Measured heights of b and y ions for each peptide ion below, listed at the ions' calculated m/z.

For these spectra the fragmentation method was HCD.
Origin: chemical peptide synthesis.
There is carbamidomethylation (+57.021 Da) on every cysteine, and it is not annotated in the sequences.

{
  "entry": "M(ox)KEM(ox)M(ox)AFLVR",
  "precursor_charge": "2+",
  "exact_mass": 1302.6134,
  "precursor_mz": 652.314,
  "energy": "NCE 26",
  "peaks": {"175.119": [52, "y(1)"], "274.187": [21, "y(2)"], "276.138": [66, "b(2)"], "387.271": [31, "y(3)"], "405.180": [39, "b(3)"], "459.182": [3, "b(7)^2"], "534.340": [27, "y(4)"], "552.216": [5, "b(4)"], "578.796": [32, "y(9)^2"], "605.377": [27, "y(5)"], "752.412": [22, "y(6)"], "770.288": [4, "b(6)"], "899.448": [47, "y(7)"], "917.357": [9, "b(7)"], "1028.490": [100, "y(8)"], "1030.441": [10, "b(8)"], "1129.509": [21, "b(9)"], "1156.585": [4, "y(9)"]}
}

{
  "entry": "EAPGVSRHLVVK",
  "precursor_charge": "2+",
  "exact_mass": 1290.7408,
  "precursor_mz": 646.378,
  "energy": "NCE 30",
  "peaks": {"147.113": [11, "y(1)"], "201.087": [4, "b(2)"], "246.181": [19, "y(2)"], "345.250": [6, "y(3)"], "417.714": [2, "b(8)^2"], "458.334": [2, "y(4)"], "474.257": [10, "b(9)^2"], "523.791": [21, "b(10)^2"], "546.338": [100, "y(10)^2"], "573.325": [15, "b(11)^2"], "581.856": [15, "y(11)^2"], "595.393": [1, "y(5)"], "697.363": [1, "b(7)"], "834.422": [3, "b(8)"], "838.526": [7, "y(7)"], "937.594": [1, "y(8)"], "947.506": [5, "b(9)"], "994.616": [5, "y(9)"], "1046.574": [14, "b(10)"], "1091.668": [13, "y(10)"], "1145.643": [5, "b(11)"]}
}

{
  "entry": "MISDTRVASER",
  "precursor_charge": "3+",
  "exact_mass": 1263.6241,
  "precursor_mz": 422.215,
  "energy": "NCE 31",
  "peaks": {"175.119": [13, "y(1)"], "245.132": [4, "b(2)"], "391.194": [1, "y(3)"], "409.728": [100, "y(7)^2"], "462.231": [4, "y(4)"], "467.241": [4, "y(8)^2"], "510.757": [94, "y(9)^2"], "561.299": [5, "y(5)"], "567.299": [53, "y(10)^2"]}
}

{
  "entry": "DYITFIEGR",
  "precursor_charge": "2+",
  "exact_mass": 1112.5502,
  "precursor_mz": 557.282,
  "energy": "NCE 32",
  "peaks": {"175.119": [9, "y(1)"], "232.140": [12, "y(2)"], "279.098": [43, "b(2)"], "311.171": [2, "y(5)^2"], "361.183": [10, "y(3)"], "392.182": [4, "b(3)"], "474.267": [20, "y(4)"], "493.229": [5, "b(4)"], "621.336": [38, "y(5)"], "722.383": [100, "y(6)"], "835.467": [35, "y(7)"]}
}

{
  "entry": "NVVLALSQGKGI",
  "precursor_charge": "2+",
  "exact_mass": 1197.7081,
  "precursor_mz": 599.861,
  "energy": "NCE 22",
  "peaks": {"132.102": [6, "y(1)"], "189.123": [31, "y(2)"], "214.119": [100, "b(2)"], "313.187": [90, "b(3)"], "317.218": [6, "y(3)"], "374.240": [19, "y(4)"], "426.271": [33, "b(4)"], "443.771": [2, "y(9)^2"], "493.306": [18, "y(10)^2"], "497.308": [36, "b(5)"], "502.298": [12, "y(5)"], "505.803": [5, "b(10)^2"], "534.314": [12, "b(11)^2"], "542.840": [1, "y(11)^2"], "589.330": [49, "y(6)"], "610.392": [26, "b(6)"], "697.424": [8, "b(7)"], "702.414": [34, "y(7)"], "773.452": [54, "y(8)"], "825.483": [4, "b(8)"], "882.504": [6, "b(9)"], "886.536": [69, "y(9)"], "985.604": [74, "y(10)"], "1010.599": [13, "b(10)"], "1067.621": [10, "b(11)"]}
}

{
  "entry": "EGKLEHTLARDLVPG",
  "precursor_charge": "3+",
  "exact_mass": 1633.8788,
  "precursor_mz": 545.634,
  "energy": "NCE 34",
  "peaks": {"173.092": [100, "y(2)"], "187.071": [2, "b(2)"], "315.166": [1, "b(3)"], "428.250": [3, "b(4)"], "557.293": [3, "b(5)"], "625.828": [18, "b(11)^2"], "682.370": [20, "b(12)^2"], "694.352": [3, "b(6)"], "727.410": [2, "y(7)"], "731.904": [16, "b(13)^2"], "840.494": [2, "y(8)"], "941.541": [2, "y(9)"]}
}

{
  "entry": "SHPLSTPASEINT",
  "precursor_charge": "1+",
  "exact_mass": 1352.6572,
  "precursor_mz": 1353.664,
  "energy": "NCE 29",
  "peaks": {"225.098": [30, "b(2)"], "322.151": [7, "b(3)"], "435.235": [29, "b(4)"], "522.267": [10, "b(5)"], "623.315": [24, "b(6)"], "731.357": [76, "y(7)"], "791.405": [11, "b(8)"], "832.405": [16, "y(8)"], "878.437": [15, "b(9)"], "919.437": [6, "y(9)"], "1007.479": [29, "b(10)"], "1120.563": [31, "b(11)"], "1129.573": [100, "y(11)"], "1234.606": [26, "b(12)"], "1266.632": [5, "y(12)"]}
}

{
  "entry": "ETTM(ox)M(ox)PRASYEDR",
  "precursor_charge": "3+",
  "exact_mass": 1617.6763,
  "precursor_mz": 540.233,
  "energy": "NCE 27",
  "peaks": {"175.119": [5, "y(1)"], "231.098": [3, "b(2)"], "290.146": [7, "y(2)"], "419.188": [3, "y(3)"], "448.715": [4, "y(7)^2"], "497.241": [100, "y(8)^2"], "519.223": [1, "b(9)^2"], "570.759": [72, "y(9)^2"], "582.252": [4, "y(4)"], "644.276": [41, "y(10)^2"], "669.284": [4, "y(5)"], "694.800": [54, "y(11)^2"], "740.321": [4, "y(6)"], "745.324": [8, "y(12)^2"]}
}

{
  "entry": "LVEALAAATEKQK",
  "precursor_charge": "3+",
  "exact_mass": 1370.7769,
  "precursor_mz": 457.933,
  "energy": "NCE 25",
  "peaks": {"147.113": [2, "y(1)"], "213.160": [20, "b(2)"], "275.171": [1, "y(2)"], "342.202": [2, "b(3)"], "352.701": [1, "y(6)^2"], "388.219": [3, "y(7)^2"], "403.266": [2, "y(3)"], "413.239": [2, "b(4)"], "423.738": [8, "y(8)^2"], "480.280": [12, "y(9)^2"], "515.798": [16, "y(10)^2"], "532.309": [2, "y(4)"], "580.320": [100, "y(11)^2"], "629.854": [27, "y(12)^2"], "633.357": [7, "y(5)"], "704.394": [10, "y(6)"], "775.431": [14, "y(7)"], "846.468": [13, "y(8)"], "959.552": [3, "y(9)"], "1030.589": [1, "y(10)"]}
}

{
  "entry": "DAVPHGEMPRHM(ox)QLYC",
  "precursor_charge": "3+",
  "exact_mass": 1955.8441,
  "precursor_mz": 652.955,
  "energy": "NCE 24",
  "peaks": {"179.048": [56, "y(1)"], "187.071": [27, "b(2)"], "286.140": [16, "b(3)"], "342.112": [25, "y(2)"], "455.196": [4, "y(3)"], "614.288": [4, "b(11)^2"], "687.806": [4, "b(12)^2"], "719.307": [7, "y(11)^2"], "751.835": [13, "b(13)^2"], "787.837": [7, "y(12)^2"], "808.377": [38, "b(14)^2"], "836.363": [100, "y(13)^2"], "837.356": [25, "b(8)"], "885.897": [4, "y(14)^2"], "889.909": [38, "b(15)^2"]}
}

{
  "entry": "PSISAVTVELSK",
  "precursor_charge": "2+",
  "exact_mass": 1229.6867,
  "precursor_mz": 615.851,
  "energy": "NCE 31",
  "peaks": {"147.113": [23, "y(1)"], "185.092": [87, "b(2)"], "234.145": [19, "y(2)"], "298.176": [20, "b(3)"], "347.229": [17, "y(3)"], "385.208": [13, "b(4)"], "456.245": [12, "b(5)"], "476.271": [18, "y(4)"], "555.314": [11, "b(6)"], "575.340": [12, "y(5)"], "656.361": [5, "b(7)"], "676.388": [45, "y(6)"], "775.456": [40, "y(7)"], "846.493": [37, "y(8)"], "884.472": [5, "b(9)"], "933.525": [100, "y(9)"], "1046.609": [45, "y(10)"], "1133.641": [48, "y(11)"]}
}